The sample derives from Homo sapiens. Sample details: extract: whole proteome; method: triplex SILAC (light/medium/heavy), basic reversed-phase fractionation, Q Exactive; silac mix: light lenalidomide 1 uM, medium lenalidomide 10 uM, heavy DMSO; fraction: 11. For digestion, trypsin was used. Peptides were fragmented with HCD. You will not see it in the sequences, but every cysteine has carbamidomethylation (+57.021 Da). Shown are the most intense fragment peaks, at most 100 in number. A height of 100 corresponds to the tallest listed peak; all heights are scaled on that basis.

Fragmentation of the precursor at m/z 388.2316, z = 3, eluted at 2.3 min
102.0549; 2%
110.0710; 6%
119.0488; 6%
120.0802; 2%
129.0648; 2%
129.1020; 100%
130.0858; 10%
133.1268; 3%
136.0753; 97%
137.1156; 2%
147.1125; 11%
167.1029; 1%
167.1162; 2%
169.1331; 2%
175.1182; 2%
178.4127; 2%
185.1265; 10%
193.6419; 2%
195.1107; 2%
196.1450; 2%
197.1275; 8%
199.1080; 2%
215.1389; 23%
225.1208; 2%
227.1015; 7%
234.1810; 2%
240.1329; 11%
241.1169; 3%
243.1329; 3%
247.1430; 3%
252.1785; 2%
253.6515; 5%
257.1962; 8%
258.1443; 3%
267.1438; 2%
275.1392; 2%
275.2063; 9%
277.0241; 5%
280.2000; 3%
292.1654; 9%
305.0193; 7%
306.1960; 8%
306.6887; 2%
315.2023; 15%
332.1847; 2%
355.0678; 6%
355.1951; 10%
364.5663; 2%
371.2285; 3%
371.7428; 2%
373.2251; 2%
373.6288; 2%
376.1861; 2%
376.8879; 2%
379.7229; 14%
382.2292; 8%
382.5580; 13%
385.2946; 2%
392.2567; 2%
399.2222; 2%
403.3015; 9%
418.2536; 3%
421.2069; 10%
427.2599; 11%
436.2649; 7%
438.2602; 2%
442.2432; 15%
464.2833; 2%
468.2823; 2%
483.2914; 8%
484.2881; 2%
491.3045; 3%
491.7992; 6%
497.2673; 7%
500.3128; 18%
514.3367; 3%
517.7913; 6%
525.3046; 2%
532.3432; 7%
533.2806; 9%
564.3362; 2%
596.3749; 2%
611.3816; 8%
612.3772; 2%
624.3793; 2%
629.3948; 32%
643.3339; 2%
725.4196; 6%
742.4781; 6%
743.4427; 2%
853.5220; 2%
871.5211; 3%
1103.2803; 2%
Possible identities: {"YKELPEKKK": "confident, 99%"}
Mods: none | Explained intensity: 73% | Protein: Nucleolar transcription factor 1 (UBTF, P17480) | Species: Homo sapiens
Interpreted peaks: [(102.0549, "immonium E"), (129.1020, "y1-H2O"), (130.0858, "y1-NH3"), (136.0753, "immonium Y"), (147.1125, "y1"), (193.6419, "y3-NH3++"), (199.1080, "int(PE-CO)"), (215.1389, "int(EL-CO)"), (225.1208, "int(EL-H2O)"), (227.1015, "int(PE)"), (240.1329, "int(KE-H2O)"), (243.1329, "int(EL)"), (257.1962, "y2-H2O"), (258.1443, "int(KE)"), (275.1392, "b2-NH3"), (275.2063, "y2"), (292.1654, "b2"), (306.1960, "y5-H2O++"), (306.6887, "y5-NH3++"), (315.2023, "y5++"), (355.1951, "int(PEK)"), (371.2285, "int(KEL)"), (371.7428, "y6++"), (382.2292, "parent-H2O+++"), (382.5580, "parent-NH3+++"), (403.3015, "y3"), (421.2069, "b3"), (427.2599, "y7-H2O++"), (436.2649, "y7++"), (468.2823, "int(KELP)"), (483.2914, "int(PEKK)"), (491.3045, "y8-H2O++"), (491.7992, "y8-NH3++"), (500.3128, "y8++"), (514.3367, "y4-H2O"), (532.3432, "y4"), (611.3816, "y5-H2O"), (612.3772, "y5-NH3"), (629.3948, "y5"), (742.4781, "y6"), (853.5220, "y7-H2O"), (871.5211, "y7")]